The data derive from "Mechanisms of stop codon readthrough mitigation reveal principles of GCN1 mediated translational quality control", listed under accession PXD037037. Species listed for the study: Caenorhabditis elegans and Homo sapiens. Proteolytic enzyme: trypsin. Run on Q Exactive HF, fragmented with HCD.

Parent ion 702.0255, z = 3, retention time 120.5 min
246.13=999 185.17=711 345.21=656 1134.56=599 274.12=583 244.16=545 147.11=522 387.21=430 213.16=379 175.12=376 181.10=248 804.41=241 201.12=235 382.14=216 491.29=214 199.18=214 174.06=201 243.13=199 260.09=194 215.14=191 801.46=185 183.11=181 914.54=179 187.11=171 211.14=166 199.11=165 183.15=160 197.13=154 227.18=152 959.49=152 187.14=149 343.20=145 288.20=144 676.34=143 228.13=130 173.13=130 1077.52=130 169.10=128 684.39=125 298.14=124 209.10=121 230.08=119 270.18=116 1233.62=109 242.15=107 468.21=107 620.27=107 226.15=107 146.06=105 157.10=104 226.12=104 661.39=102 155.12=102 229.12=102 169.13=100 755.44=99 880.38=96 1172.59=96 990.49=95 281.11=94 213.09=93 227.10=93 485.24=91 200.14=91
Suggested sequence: C[Carbamidomethyl]LLVGVDNVGSK[Carboxymethyl]QMQEIR [0.75]
Ions assigned: 175.12 is y1+, 288.20 is y2+, 676.34 is y5+, 804.41 is y6+, 990.49 is y7+, 1077.52 is y8+, 1134.56 is y9+, 1233.62 is y10+, 274.12 is b2+, 387.21 is b3+, 246.13 is a2+, 270.18 is internal LVG